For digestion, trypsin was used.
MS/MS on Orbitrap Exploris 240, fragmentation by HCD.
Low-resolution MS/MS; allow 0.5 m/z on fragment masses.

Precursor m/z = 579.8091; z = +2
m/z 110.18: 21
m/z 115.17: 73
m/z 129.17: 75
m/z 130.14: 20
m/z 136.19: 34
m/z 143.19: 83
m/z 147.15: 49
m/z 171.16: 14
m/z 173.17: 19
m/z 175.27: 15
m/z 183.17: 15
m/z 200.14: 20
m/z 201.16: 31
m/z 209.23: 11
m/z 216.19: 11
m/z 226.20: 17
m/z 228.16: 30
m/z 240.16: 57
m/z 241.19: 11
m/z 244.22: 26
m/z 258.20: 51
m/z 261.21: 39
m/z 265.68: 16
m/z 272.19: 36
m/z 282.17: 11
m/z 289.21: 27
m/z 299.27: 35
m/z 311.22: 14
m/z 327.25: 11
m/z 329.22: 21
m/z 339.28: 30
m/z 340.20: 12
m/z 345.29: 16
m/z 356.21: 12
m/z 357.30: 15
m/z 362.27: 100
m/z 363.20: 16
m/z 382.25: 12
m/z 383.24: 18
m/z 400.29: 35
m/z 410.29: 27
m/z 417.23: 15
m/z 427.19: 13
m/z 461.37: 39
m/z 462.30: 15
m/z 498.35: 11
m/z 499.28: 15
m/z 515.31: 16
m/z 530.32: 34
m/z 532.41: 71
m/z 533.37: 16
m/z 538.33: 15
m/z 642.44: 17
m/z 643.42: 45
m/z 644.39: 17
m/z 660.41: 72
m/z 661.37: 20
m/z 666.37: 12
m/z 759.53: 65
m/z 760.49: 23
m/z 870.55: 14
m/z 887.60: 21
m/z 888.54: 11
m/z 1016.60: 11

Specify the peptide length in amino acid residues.
Number of residues: 11.

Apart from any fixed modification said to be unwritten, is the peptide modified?
None to report.

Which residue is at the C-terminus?
K, that is, lysine.

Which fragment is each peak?
- a2, 115.17
- y1-H2O, 129.17
- b2, 143.19
- y1, 147.15
- a3 or y2-NH3, 244.22
- y2, 261.21
- b3, 272.19
- y3-NH3, 345.29
- y3, 362.27
- y3 13C, 363.20
- b4-H2O, 382.25
- b4-NH3, 383.24
- b4, 400.29
- y4, 461.37
- y4 13C, 462.30
- b5, 499.28
- y5-NH3, 515.31
- y5, 532.41
- y5 13C, 533.37
- y6-H2O, 642.44
- y6, 660.41
- y6 13C, 661.37
- y7, 759.53
- y7 13C, 760.49
- y8-NH3 or a9, 870.55
- y8, 887.60
- y8 13C, 888.54
- y9, 1016.60

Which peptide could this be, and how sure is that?
AAEQVQAVTNK
Match confidence: very high
Close rivals: none close